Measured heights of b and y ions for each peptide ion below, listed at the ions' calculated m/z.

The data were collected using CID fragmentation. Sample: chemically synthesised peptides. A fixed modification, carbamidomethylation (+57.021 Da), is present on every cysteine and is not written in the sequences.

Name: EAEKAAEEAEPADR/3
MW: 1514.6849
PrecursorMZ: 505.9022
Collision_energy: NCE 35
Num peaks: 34
175.119 14 y1
181.095 2 y3 2+
201.087 45 b2
229.616 339 b4 2+
229.622 339 y4 2+
290.146 21 y2
294.143 28 y5 2+
329.661 80 y6 2+
330.130 80 b3
361.183 51 y3
365.174 1 b7 2+
394.183 15 y7 2+
429.696 24 b8 2+
458.225 999 b4
458.236 999 y4
465.214 54 b9 2+
494.223 102 y9 2+
529.735 247 b10 2+
529.741 247 y10 2+
578.262 1 b11 2+
587.278 151 y5
593.789 6 y11 2+
600.299 9 b6
658.310 64 y12 2+
658.315 64 y6
671.294 3 b13 2+
693.828 9 y13 2+
729.341 17 b7
787.358 9 y7
858.384 14 b8
916.401 1 y8
929.421 11 b9
1058.464 25 b10
1058.475 25 y10

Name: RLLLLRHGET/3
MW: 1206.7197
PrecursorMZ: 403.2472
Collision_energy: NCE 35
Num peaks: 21
120.066 36 y1
249.108 4 y2
270.192 11 b2
300.148 4 y5 2+
305.226 1 b5 2+
306.130 8 y3
356.690 17 y6 2+
413.233 5 y7 2+
443.188 57 y4
451.806 245 b7 2+
469.775 3 y8 2+
480.317 157 b8 2+
496.361 57 b4
526.317 6 y9 2+
544.838 999 b9 2+
599.290 33 y5
609.445 8 b5
712.374 22 y6
765.546 8 b6
825.458 3 y7
938.542 2 y8

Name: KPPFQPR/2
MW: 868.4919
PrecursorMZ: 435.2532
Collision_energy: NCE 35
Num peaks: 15
175.119 25 y1
226.155 42 b2
235.642 1 b4 2+
272.172 8 y2
274.153 4 y4 2+
322.679 61 y5 2+
348.197 5 b6 2+
371.206 999 y6 2+
400.230 8 y3
470.276 6 b4
547.299 16 y4
598.335 7 b5
644.352 220 y5
695.388 19 b6
741.404 74 y6

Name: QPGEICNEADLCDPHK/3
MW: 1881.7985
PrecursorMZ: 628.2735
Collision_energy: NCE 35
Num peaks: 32
191.116 1 y3 2+
226.119 10 b2
248.629 2 y4 2+
283.140 5 b3
284.172 11 y2
328.645 21 y5 2+
381.224 84 y3
385.187 70 y6 2+
412.183 8 b4
442.700 52 y7 2+
478.219 70 y8 2+
496.251 47 y4
525.267 12 b5
542.740 24 y9 2+
599.761 208 y10 2+
656.282 121 y5
679.777 999 y11 2+
685.297 6 b6
736.319 946 y12 2+
769.366 60 y6
799.340 5 b7
800.840 13 y13 2+
829.351 182 y14 2+
868.854 26 b15 2+
884.393 133 y7
928.383 13 b8
955.430 48 y8
999.420 3 b9
1084.473 9 y9
1114.447 9 b10
1198.516 5 y10
1227.531 2 b11

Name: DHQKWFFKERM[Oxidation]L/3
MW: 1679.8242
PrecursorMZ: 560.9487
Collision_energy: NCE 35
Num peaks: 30
191.079 5 b3 2+
218.123 10 y3 2+
253.093 404 b2
255.127 5 b4 2+
279.137 18 y2
282.644 3 y4 2+
346.692 77 y5 2+
348.167 21 b5 2+
381.152 93 b3
420.226 128 y6 2+
421.701 63 b6 2+
435.238 116 y3
493.760 180 y7 2+
495.235 275 b7 2+
509.247 38 b4
564.281 55 y4
586.800 198 y8 2+
623.804 53 b9 2+
650.847 504 y9 2+
692.376 257 y5
695.326 20 b5
701.854 47 b10 2+
714.876 999 y10 2+
775.372 91 b11 2+
783.406 12 y11 2+
839.444 163 y6
842.394 54 b6
986.513 35 y7
989.463 69 b7
1172.592 16 y8

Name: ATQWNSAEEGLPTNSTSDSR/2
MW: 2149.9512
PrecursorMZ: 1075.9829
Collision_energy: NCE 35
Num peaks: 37
301.151 1 b3
377.178 4 y3
464.210 13 y4
487.230 10 b4
539.262 2 y10 2+
565.258 18 y5
601.273 14 b5
652.290 44 y6
688.305 10 b6
732.334 1 y14 2+
759.342 14 b7
766.333 36 y7
867.380 13 y8
888.385 26 b8
925.911 26 y17 2+
964.433 999 y9
989.940 27 y18 2+
1017.427 58 b9
1040.464 8 y19 2+
1077.517 1 y10
1134.539 155 y11
1187.533 374 b11
1263.581 85 y12
1284.585 5 b12
1385.633 13 b13
1392.624 67 y13
1463.661 38 y14
1499.676 14 b14
1550.693 49 y15
1586.708 9 b15
1664.736 23 y16
1687.756 7 b16
1774.788 4 b17
1850.815 6 y17
1889.815 10 b18
1976.847 3 b19
1978.874 1 y18

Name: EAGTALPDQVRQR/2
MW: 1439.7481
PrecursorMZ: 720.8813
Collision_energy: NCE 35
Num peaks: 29
258.108 14 b3
303.178 56 y2
359.156 18 b4
401.220 5 y6 2+
430.193 58 b5
449.746 142 y7 2+
459.279 31 y3
506.288 64 y8 2+
541.807 45 y9 2+
543.277 136 b6
558.347 27 y4
569.796 25 b11 2+
592.331 79 y10 2+
620.841 104 y11 2+
633.826 21 b12 2+
640.330 10 b7
656.360 999 y12 2+
686.406 863 y5
755.357 84 b8
801.433 27 y6
883.416 23 b9
898.485 210 y7
982.484 5 b10
1011.569 28 y8
1082.607 17 y9
1138.585 45 b11
1183.654 7 y10
1240.676 1 y11
1266.644 122 b12

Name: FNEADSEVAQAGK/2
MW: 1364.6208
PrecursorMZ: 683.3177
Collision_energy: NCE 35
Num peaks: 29
204.134 73 y2
262.119 392 b2
275.171 292 y3
287.171 3 y6 2+
351.693 2 y7 2+
391.161 305 b3
395.209 5 y8 2+
403.230 274 y4
452.722 5 y9 2+
462.198 210 b4
474.267 744 y5
488.241 5 y10 2+
552.762 51 y11 2+
573.336 431 y6
577.225 280 b5
609.784 94 y12 2+
664.257 78 b6
702.378 253 y7
789.410 671 y8
793.300 132 b7
892.368 213 b8
904.437 999 y9
963.405 175 b9
975.474 860 y10
1091.464 235 b10
1104.517 693 y11
1162.501 193 b11
1218.560 29 y12
1219.523 65 b12

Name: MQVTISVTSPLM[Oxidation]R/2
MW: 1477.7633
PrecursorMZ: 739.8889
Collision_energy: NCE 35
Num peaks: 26
260.106 122 b2
322.154 14 y2
359.175 97 b3
410.223 1 y7 2+
435.238 8 y3
460.222 60 b4
510.281 21 y9 2+
532.291 713 y4
573.307 212 b5
610.339 152 y11 2+
619.323 721 y5
660.339 90 b6
674.369 41 y12 2+
720.371 987 y6
759.407 118 b7
819.439 270 y7
860.455 134 b8
906.471 999 y8
947.487 102 b9
1019.555 169 y9
1044.539 5 b10
1120.603 240 y10
1157.623 5 b11
1219.672 157 y11
1304.659 28 b12
1347.730 3 y12

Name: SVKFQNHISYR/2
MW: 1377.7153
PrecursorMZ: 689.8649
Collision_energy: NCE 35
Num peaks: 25
295.668 8 b5 2+
315.203 36 b3
338.182 28 y2
352.690 2 b6 2+
395.204 8 y6 2+
421.219 9 b7 2+
425.214 248 y3
459.233 16 y7 2+
462.271 130 b4
521.277 10 b9 2+
532.767 179 y8 2+
538.298 138 y4
590.330 83 b5
596.815 999 y9 2+
646.349 109 y10 2+
675.357 156 y5
704.373 35 b6
789.400 221 y6
841.432 84 b7
917.459 342 y7
954.516 177 b8
1041.548 32 b9
1064.527 496 y8
1192.622 47 y9
1204.611 58 b10

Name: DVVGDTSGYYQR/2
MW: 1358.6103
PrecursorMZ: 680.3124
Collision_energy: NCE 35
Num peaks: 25
215.103 79 b2
303.178 50 y2
314.171 102 b3
371.193 41 b4
387.182 2 y6 2+
437.706 1 y7 2+
466.241 255 y3
486.219 60 b5
495.220 3 y8 2+
523.731 15 y9 2+
573.265 999 y10 2+
587.267 143 b6
622.799 12 y11 2+
629.304 90 y4
674.299 3 b7
686.326 157 y5
731.321 31 b8
773.358 228 y6
874.405 153 y7
894.384 138 b9
989.432 84 y8
1046.454 420 y9
1057.447 39 b10
1145.522 73 y10
1185.506 43 b11

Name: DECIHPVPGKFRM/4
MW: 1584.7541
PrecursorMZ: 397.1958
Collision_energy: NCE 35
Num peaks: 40
150.058 9 y1
194.446 1 y4 3+
213.453 2 y5 3+
227.118 16 y3 2+
245.077 68 b2
245.804 22 y6 3+
278.827 5 y7 3+
291.165 8 y4 2+
306.159 7 y2
311.178 46 y8 3+
319.676 5 y5 2+
328.129 21 b5 2+
356.864 158 y9 3+
368.202 110 y6 2+
376.655 14 b6 2+
378.518 316 b10 3+
405.107 12 b3
417.736 12 y7 2+
426.189 4 b7 2+
427.541 7 b11 3+
447.902 999 y11 3+
453.228 31 y3
466.263 245 y8 2+
474.716 32 b8 2+
490.916 27 y12 3+
503.227 26 b9 2+
518.192 19 b4
534.792 64 y9 2+
567.274 15 b10 2+
581.323 3 y4
591.334 8 y10 2+
638.344 4 y5
640.808 1 b11 2+
655.250 5 b5
671.350 1 y11 2+
735.397 25 y6
834.465 1 y7
851.372 2 b7
931.518 1 y8
1005.446 1 b9

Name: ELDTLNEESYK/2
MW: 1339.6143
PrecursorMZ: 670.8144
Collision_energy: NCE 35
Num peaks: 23
243.134 22 b2
310.176 42 y2
328.150 1 y5 2+
358.161 17 b3
385.172 1 y6 2+
397.208 148 y3
459.209 33 b4
492.238 53 y8 2+
526.251 208 y4
549.751 88 y9 2+
572.293 81 b5
606.293 25 y10 2+
655.293 224 y5
686.336 16 b6
769.336 999 y6
815.378 24 b7
882.420 325 y7
944.421 24 b8
983.468 160 y8
1031.453 12 b9
1098.495 251 y9
1194.516 15 b10
1211.579 2 y10

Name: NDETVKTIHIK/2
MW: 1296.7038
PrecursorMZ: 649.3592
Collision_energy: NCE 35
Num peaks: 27
230.077 192 b2
260.197 169 y2
306.197 9 y5 2+
344.169 9 b6 2+
359.120 264 b3
370.245 12 y6 2+
397.256 291 y3
451.235 5 b8 2+
460.167 178 b4
470.303 77 y8 2+
510.340 239 y4
519.764 999 b9 2+
534.824 963 y9 2+
559.236 139 b5
576.306 583 b10 2+
592.338 257 y10 2+
611.388 632 y5
687.331 40 b6
739.482 769 y6
788.378 90 b7
838.551 392 y7
901.463 191 b8
939.599 477 y8
1038.521 521 b9
1068.641 113 y9
1151.605 297 b10
1183.668 3 y10